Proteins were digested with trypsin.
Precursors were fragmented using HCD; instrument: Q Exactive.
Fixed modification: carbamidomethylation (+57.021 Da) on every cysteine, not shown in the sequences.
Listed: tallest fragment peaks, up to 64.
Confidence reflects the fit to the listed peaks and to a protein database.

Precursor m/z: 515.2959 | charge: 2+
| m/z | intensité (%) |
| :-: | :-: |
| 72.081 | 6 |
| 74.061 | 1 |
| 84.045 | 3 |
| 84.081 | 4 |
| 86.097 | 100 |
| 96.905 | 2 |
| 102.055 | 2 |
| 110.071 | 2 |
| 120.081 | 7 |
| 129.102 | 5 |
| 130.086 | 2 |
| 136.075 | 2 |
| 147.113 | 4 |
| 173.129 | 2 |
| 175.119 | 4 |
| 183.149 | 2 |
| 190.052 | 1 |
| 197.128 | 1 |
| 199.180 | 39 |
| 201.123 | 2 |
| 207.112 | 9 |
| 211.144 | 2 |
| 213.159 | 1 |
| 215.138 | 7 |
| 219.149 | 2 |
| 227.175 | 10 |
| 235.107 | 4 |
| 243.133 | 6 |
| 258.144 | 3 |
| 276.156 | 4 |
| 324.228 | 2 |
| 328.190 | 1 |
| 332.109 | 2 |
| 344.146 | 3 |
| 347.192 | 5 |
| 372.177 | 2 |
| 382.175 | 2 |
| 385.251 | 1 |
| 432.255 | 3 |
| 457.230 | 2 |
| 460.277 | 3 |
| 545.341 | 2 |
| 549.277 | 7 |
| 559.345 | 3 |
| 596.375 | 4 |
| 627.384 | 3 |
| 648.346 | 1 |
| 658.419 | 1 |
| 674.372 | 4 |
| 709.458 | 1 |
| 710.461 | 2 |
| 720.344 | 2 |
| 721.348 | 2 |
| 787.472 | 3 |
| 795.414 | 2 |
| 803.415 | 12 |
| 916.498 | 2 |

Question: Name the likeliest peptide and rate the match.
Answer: LLEDVLAEK
Confidence: 99%

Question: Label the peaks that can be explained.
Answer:
ion	m/z
Imm-V	72.081
Imm-E-H2O	84.045
Imm-K-NH3	84.081
Imm-L/I	86.097
Imm-E	102.055
y1-H2O	129.102
y1-NH3	130.086
y1	147.113
a2	199.180
VL internal	213.159
LE-CO internal	215.138
b2	227.175
LE internal	243.133
y2-H2O	258.144
y2	276.156
EDV internal	344.146
y3	347.192
LEDV internal	457.230
y4	460.277
y5	559.345
y6	674.372
y7	803.415
y8	916.498

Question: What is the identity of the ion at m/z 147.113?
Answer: The peak at m/z 147.113 comes from y1, that is, the last residue (K), charge 1+.

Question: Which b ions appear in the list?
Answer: b2.

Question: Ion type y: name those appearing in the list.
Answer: y1, y2, y3, y4, y5, y6, y7 and y8.

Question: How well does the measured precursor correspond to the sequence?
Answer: By calculation the m/z is 515.2950, which means an error of +1.8 ppm.